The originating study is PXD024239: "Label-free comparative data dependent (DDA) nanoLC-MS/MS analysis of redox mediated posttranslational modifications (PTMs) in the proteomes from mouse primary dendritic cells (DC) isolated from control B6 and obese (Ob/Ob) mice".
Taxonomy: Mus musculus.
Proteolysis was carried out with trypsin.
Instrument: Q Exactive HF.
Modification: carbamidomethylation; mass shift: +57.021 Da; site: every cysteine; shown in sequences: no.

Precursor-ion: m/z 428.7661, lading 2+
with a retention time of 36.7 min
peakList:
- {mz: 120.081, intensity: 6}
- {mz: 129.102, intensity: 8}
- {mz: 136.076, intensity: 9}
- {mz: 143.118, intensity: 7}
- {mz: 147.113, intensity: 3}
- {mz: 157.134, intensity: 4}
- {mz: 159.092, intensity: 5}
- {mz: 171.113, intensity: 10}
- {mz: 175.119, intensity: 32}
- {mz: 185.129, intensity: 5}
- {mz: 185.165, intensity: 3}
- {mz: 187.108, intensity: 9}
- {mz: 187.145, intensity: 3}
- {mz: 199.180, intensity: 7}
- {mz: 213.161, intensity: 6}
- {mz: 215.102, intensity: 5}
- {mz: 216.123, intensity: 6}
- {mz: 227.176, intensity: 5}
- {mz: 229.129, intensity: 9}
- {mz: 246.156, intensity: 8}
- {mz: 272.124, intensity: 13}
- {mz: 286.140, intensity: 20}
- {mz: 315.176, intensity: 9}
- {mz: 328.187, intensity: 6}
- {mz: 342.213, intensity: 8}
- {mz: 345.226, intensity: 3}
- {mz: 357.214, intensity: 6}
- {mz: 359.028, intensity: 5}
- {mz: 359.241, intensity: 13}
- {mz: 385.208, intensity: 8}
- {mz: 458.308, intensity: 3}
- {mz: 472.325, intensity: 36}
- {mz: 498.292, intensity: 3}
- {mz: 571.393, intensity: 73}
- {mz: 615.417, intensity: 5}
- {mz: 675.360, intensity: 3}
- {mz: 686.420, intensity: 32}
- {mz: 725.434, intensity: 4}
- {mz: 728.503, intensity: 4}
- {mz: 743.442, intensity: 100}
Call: IGDVLLAR
Confidence: confident
PTMs: none
Molecular formula: C38H69N11O11
Error: -0.2 ppm
From protein: Rho guanine nucleotide exchange factor 1 (Arhgef1, Q61210)
Fragment annotation: 143.12 -> a2 | 157.13 -> LA-CO internal | 171.11 -> b2 | 175.12 -> y1 | 185.13 -> LA internal | 185.17 -> VL-CO internal | 187.11 -> DV-CO internal | 199.18 -> LL-CO internal | 213.16 -> VL internal | 215.10 -> DV internal | 227.18 -> LL internal | 229.13 -> y2-NH3 | 246.16 -> y2 | 272.12 -> GDV internal | 286.14 -> b3 | 328.19 -> DVL internal | 342.21 -> y3-NH3 | 357.21 -> a4 | 359.24 -> y3 | 385.21 -> b4 | 472.33 -> y4 | 498.29 -> b5 | 571.39 -> y5 | 686.42 -> y6 | 725.43 -> y7-H2O | 743.44 -> y7